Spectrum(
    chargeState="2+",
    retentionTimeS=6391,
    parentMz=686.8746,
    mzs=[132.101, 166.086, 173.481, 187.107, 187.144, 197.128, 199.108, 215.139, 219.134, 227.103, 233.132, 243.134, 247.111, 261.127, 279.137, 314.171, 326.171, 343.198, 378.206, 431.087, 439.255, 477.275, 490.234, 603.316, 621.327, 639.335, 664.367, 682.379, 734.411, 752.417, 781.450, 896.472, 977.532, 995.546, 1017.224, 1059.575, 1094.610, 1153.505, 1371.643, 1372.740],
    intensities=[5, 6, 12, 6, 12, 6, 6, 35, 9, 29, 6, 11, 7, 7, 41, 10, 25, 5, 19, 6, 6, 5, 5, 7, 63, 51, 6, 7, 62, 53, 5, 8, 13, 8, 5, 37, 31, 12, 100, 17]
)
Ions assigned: 132.101 (y1+ +L) | 279.137 (y2+ +M(ox)) | 378.206 (y3+ +V) | 477.275 (y4+ +V) | 621.327 (y6+ +GS) | 734.411 (y7+ +I) | 1059.575 (y10+ +PEV) | 243.134 (b2+ +EL) | 314.171 (b3+ +A) | 639.335 (b6+ +PEV) | 752.417 (b7+ +I) | 896.472 (b9+ +GS) | 995.546 (b10+ +V) | 1094.610 (b11+ +V) | 261.127 (y2-H2O+) | 603.316 (y6-H2O+) | 977.532 (b10-H2O+) | 215.139 (a2+) | 1372.740 (precursor+) | 187.107 (SV internal) | 199.108 (PE-CO internal) | 227.103 (PE internal) | 247.111 (VM(ox) internal) | 326.171 (PEV internal) | 343.198 (GSVV internal) | 439.255 (PEVI internal)
Top hit: ELAPEVIGSVVM(ox)L
Confidence in the match: near certain
Elemental formula: C61H105N13O20S; Precursor error: +2.0 ppm; Share of listed intensity explained: 74%; Backbone bonds with an ion: 8 of 12; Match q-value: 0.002; Organism: Homo sapiens; Observed mass: 1371.735 Da

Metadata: This sample is of Homo sapiens origin. Experimental condition: run type: fraction series; strain: SK-N-MC expressing HLA-A*02:01; material: cells; health: Ewing sarcoma; treatment: untreated; extract: HLA class I peptides (bb7.2 immunoprecipitation); fraction: 4. Was there a digestion step? No, the peptides were measured without protease treatment. Measured on Orbitrap Fusion.